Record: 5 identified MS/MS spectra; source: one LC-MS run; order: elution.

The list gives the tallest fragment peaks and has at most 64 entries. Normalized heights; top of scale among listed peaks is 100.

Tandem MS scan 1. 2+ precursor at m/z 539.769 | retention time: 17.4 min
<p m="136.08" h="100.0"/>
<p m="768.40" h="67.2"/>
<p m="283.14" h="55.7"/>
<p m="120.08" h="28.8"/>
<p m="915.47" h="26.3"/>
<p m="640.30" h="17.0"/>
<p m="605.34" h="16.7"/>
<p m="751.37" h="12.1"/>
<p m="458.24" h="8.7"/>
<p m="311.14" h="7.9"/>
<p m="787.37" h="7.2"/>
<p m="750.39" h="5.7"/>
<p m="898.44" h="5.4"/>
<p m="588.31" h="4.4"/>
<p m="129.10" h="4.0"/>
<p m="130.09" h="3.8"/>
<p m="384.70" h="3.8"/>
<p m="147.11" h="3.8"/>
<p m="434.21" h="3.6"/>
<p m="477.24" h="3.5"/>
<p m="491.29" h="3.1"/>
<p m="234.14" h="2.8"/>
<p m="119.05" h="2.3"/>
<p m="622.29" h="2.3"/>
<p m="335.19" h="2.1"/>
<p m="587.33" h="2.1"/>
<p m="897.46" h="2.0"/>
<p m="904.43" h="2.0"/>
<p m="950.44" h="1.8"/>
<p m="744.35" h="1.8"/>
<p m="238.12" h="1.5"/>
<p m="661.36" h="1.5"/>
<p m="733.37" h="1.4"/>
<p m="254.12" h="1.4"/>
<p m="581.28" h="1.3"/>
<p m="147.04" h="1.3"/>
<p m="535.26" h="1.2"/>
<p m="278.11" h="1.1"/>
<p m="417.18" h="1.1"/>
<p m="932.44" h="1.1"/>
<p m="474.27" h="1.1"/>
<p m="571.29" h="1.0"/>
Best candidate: YFYNRTSK (prob. 0.99)
Ion assignments:
120.08: immonium F
129.10: y1-H2O+
130.09: y1-NH3+
136.08: immonium Y
147.11: y1+
234.14: y2+
278.11: internal-YN
283.14: a2+
311.14: b2+
335.19: y3+
384.70: y6++
434.21: internal-YNR
458.24: y7++
491.29: y4+
535.26: internal-YNRT
581.28: internal-FYNR
587.33: y5-H2O+
588.31: y5-NH3+
605.34: y5+
744.35: b5+
750.39: y6-H2O+
751.37: y6-NH3+
768.40: y6+
897.46: y7-H2O+
898.44: y7-NH3+
915.47: y7+

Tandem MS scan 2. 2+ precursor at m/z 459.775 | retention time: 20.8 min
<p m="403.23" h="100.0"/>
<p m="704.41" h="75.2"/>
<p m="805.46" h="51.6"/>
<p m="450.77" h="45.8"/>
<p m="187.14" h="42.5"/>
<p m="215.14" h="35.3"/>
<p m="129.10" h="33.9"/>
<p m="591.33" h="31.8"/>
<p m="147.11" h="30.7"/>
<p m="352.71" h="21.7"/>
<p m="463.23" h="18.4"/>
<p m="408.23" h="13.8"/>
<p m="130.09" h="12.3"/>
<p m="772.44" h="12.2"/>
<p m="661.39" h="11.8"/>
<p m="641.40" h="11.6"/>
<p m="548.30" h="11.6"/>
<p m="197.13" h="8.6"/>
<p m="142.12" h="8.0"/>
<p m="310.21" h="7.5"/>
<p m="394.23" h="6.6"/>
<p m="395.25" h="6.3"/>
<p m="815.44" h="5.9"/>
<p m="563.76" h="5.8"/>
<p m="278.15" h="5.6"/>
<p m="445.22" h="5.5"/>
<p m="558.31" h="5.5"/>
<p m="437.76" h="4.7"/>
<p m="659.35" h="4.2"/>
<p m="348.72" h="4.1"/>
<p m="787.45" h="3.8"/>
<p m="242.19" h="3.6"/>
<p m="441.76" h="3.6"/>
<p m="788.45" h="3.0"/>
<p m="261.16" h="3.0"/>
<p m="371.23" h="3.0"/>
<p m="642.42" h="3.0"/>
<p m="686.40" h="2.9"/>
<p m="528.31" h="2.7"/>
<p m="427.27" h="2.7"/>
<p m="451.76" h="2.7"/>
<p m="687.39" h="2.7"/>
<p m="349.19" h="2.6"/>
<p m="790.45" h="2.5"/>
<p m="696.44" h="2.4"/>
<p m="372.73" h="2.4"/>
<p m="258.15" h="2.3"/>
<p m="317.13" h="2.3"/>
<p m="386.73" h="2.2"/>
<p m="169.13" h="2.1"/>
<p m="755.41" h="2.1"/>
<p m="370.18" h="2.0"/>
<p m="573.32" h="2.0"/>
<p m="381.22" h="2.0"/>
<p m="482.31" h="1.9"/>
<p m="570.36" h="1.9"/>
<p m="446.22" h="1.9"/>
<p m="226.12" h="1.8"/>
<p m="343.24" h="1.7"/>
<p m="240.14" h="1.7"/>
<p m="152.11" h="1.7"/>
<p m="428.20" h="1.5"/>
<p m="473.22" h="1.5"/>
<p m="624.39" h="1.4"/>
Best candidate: ITLKNAMK (prob. 0.99)
Ion assignments:
129.10: y1-H2O+
130.09: y1-NH3+
147.11: y1+
187.14: a2+
197.13: b2-H2O+
215.14: b2+
242.19: internal-LK
278.15: y2+
310.21: b3-H2O+
317.13: internal-NAM
343.24: internal-TLK
352.71: y6++
394.23: y7-H2O++
403.23: y7++
427.27: internal-LKNA
445.22: y4-H2O+
450.77: precursor-H2O++
463.23: y4+
570.36: b5+
591.33: y5+
641.40: b6+
687.39: y6-NH3+
704.41: y6+
755.41: b7-NH3+
772.44: b7+
787.45: y7-H2O+
805.46: y7+

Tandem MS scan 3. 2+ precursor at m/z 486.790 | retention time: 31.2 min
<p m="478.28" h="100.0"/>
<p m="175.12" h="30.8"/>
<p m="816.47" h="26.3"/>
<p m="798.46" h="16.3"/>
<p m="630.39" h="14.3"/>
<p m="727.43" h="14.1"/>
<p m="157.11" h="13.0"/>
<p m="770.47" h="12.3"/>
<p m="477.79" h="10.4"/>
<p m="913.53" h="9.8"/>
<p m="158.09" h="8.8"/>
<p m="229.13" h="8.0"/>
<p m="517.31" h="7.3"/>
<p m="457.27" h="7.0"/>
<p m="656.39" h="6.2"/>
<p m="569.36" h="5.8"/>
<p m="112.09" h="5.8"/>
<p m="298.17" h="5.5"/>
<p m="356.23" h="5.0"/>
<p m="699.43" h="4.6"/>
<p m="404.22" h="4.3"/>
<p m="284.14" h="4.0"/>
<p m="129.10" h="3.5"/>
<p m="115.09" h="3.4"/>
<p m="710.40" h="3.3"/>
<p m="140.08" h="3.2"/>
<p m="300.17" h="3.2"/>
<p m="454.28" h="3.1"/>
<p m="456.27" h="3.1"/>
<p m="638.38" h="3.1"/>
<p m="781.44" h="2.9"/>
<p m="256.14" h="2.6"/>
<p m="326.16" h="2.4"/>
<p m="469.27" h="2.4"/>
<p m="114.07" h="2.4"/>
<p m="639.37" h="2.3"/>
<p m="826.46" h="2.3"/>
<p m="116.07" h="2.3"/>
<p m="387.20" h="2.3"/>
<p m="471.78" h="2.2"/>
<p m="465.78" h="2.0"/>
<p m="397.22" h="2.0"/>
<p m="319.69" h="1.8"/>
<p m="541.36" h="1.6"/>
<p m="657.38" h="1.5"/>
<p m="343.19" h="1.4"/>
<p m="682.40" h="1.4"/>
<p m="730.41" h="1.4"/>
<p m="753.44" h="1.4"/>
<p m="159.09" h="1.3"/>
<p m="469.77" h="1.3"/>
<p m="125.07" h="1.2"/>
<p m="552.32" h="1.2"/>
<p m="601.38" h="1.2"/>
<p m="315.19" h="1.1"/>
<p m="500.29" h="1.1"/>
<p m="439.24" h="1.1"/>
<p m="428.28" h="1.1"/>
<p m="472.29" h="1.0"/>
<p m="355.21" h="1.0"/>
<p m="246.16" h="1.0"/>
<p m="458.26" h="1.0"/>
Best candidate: RWLLSAAR (prob. 0.99)
Ion assignments:
112.09: immonium R-NH3
157.11: y1-H2O+
158.09: y1-NH3+
159.09: immonium W
175.12: y1+
229.13: y2-NH3+
246.16: y2+
300.17: y3-NH3+
315.19: a2+
319.69: b5-H2O++
326.16: b2-NH3+
343.19: b2+
355.21: b6-H2O++
387.20: y4-NH3+
404.22: y4+
428.28: a3+
439.24: b3-NH3+
456.27: b3+
477.79: precursor-H2O++
478.28: precursor-NH3++
500.29: y5-NH3+
517.31: y5+
541.36: a4+
552.32: b4-NH3+
569.36: b4+
630.39: y6+
638.38: b5-H2O+
639.37: b5-NH3+
656.39: b5+
699.43: a6+
710.40: b6-NH3+
727.43: b6+
770.47: a7+
781.44: b7-NH3+
798.46: b7+
816.47: y7+

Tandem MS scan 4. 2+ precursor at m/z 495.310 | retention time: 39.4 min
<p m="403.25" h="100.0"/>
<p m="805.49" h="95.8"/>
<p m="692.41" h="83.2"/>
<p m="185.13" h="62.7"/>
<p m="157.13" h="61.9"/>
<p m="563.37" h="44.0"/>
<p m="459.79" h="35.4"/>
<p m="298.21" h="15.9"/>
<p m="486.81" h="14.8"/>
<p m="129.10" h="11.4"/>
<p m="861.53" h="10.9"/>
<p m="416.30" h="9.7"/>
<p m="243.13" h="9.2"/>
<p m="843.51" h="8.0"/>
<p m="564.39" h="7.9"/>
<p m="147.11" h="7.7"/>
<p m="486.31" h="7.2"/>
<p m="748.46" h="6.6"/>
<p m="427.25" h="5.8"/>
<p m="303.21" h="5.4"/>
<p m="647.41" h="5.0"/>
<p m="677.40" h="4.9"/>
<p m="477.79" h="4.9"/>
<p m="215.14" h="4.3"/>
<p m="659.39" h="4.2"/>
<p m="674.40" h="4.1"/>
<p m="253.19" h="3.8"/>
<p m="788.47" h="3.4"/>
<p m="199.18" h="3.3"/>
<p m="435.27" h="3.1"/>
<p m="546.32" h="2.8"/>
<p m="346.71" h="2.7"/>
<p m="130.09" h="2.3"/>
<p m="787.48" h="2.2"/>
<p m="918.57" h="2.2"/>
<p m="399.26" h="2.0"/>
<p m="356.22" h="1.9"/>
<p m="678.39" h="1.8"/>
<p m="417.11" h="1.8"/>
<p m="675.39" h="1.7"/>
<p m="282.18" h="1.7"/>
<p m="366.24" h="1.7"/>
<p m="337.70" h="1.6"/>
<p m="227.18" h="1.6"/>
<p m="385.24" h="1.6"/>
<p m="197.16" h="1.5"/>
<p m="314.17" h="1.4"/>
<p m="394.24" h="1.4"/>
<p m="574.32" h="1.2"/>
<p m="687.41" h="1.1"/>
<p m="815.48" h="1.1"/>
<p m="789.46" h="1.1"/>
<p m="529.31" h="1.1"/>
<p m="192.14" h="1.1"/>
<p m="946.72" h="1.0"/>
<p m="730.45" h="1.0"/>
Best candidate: ALLEFLRK (prob. 0.99)
Ion assignments:
129.10: y1-H2O+
130.09: y1-NH3+
147.11: y1+
157.13: a2+
185.13: b2+
199.18: internal-LL-CO
215.14: internal-LE-CO
227.18: internal-LL
243.13: internal-LE
282.18: y4++
298.21: b3+
303.21: y2+
337.70: y5-H2O++
346.71: y5++
356.22: internal-LLE
394.24: y6-H2O++
399.26: a4+
403.25: y6++
416.30: y3+
427.25: b4+
459.79: y7++
486.31: precursor-H2O++
563.37: y4+
574.32: b5+
674.40: y5-H2O+
675.39: y5-NH3+
692.41: y5+
787.48: y6-H2O+
788.47: y6-NH3+
805.49: y6+
843.51: b7+
918.57: y7+

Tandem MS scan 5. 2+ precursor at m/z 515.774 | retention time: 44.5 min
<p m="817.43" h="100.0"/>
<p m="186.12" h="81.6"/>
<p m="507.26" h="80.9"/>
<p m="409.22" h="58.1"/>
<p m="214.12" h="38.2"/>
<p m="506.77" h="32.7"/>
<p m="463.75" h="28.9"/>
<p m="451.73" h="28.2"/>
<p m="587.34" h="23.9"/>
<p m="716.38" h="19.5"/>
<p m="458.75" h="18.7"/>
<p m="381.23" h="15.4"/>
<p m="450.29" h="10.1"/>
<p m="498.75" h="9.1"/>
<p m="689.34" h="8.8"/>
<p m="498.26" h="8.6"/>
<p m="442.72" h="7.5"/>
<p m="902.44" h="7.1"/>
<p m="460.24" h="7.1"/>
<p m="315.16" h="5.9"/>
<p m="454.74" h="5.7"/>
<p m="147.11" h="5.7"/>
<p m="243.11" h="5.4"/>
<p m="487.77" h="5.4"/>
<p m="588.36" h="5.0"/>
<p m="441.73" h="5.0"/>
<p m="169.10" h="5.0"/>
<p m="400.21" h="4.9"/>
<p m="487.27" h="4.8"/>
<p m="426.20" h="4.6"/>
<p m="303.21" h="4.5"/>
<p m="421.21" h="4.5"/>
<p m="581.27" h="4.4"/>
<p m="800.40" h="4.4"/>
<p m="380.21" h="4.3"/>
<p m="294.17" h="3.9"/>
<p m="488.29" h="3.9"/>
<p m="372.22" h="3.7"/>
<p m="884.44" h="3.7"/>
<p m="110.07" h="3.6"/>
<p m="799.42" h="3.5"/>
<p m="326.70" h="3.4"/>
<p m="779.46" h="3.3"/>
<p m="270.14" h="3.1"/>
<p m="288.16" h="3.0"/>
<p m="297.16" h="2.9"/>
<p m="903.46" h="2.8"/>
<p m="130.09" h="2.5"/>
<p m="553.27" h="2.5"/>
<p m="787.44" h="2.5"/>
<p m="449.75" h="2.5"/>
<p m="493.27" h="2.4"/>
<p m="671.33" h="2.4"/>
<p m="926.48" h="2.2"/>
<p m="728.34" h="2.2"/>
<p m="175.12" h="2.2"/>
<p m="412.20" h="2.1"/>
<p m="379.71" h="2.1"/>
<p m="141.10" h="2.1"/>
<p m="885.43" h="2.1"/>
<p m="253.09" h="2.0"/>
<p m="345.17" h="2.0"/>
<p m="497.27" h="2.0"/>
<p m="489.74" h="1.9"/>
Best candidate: NVTEHFRK (prob. 0.99)
Ion assignments:
110.07: immonium H
130.09: y1-NH3+
147.11: y1+
186.12: a2+
214.12: b2+
294.17: y4++
297.16: b3-H2O+
303.21: y2+
315.16: b3+
400.21: y6-H2O++
409.22: y6++
426.20: b4-H2O+
442.72: b7++
449.75: y7-H2O++
450.29: y3+
458.75: y7++
506.77: precursor-H2O++
507.26: precursor-NH3++
553.27: a5+
581.27: b5+
587.34: y4+
716.38: y5+
728.34: b6+
799.42: y6-H2O+
800.40: y6-NH3+
817.43: y6+
884.44: b7+

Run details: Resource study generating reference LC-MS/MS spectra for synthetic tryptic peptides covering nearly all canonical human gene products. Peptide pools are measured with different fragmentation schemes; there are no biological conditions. Recorded for this sample: run type: standard. Fragmentation mode: HCD. Origin: chemical peptide synthesis.